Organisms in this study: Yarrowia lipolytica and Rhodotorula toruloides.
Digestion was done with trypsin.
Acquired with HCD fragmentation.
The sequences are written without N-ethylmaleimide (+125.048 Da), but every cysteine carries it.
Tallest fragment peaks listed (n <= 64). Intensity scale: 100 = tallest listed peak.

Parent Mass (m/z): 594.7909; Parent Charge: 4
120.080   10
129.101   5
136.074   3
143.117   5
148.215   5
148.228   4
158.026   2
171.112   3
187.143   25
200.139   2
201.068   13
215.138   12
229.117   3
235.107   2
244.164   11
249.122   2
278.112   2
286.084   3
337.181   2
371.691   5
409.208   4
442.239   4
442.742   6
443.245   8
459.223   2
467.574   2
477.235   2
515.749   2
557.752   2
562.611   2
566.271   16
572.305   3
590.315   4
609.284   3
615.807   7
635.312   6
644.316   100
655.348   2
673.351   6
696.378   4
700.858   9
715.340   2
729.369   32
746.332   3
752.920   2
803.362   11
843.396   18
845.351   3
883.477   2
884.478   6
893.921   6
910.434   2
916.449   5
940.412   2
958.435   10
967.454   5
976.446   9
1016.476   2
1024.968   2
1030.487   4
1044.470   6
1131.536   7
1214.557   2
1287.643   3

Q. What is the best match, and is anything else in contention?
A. TILDFTCGIGVTNLGHCHPK, firm

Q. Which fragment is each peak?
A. 120.080 Imm-F; 129.101 y1-H2O; 143.117 int(GI-CO); 171.112 int(GI); 187.143 a2; 215.138 b2; 229.117 int(LD); 244.164 y2; 249.122 int(FT); 286.084 int(CG); 443.245 b4; 467.574 y12+++; 477.235 int(LDFT); 515.749 y8++; 557.752 y9-NH3++; 566.271 y9++; 572.305 b5-H2O; 590.315 b5; 609.284 y4; 615.807 y10++; 635.312 y11-H2O++; 644.316 y11++; 673.351 b6-H2O; 700.858 y12++; 729.369 y13++; 746.332 y5; 803.362 y6; 843.396 y14++; 893.921 y15++; 916.449 y7; 958.435 b8-H2O; 967.454 y16++; 976.446 b8; 1024.968 y17++; 1030.487 y8; 1131.536 y9